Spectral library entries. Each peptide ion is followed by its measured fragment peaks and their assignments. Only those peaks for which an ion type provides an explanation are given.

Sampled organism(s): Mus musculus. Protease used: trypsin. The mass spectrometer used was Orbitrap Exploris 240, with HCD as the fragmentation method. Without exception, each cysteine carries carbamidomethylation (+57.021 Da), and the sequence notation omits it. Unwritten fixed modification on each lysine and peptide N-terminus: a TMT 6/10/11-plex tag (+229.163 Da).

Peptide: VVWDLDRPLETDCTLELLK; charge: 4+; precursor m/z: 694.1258
(215.136,0.128) = int TL
(230.166,0.434) = tag ion
(301.238,0.130) = a1
(329.234,0.186) = b1
(376.270,1.000) = y1
(428.299,0.096) = b2
(489.352,0.890) = y2
(557.308,0.122) = b7^2
(602.433,0.518) = y3
(662.374,0.209) = b9^2
(729.403,0.279) = b4
(731.474,0.517) = y4
(777.421,0.204) = b11^2
(834.931,0.667) = b12^2
(914.943,0.135) = b13^2
(915.445,0.281) = b13^2 iso1
(956.459,0.241) = b14-18^2
(965.470,0.231) = b14^2
Confidence: confident

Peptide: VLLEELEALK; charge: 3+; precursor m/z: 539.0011
(201.083,0.025) = int EA
(215.136,0.099) = int LE-28
(230.166,0.180) = tag ion
(241.078,0.032) = int EE-18
(243.130,0.096) = int LE
(259.089,0.035) = int EE
(301.239,0.043) = a1
(329.233,0.206) = b1
(376.269,0.687) = y1
(414.323,0.036) = a2
(442.316,0.354) = b2
(489.352,0.417) = y2
(527.402,0.044) = a3
(555.398,0.477) = b3
(560.388,0.493) = y3
(656.445,0.042) = a4
(671.418,0.075) = y4-18
(684.437,0.646) = b4
(689.427,0.245) = y4
(785.482,0.163) = y5-17
(813.478,1.000) = b5
(926.562,0.102) = b6
Confidence: confident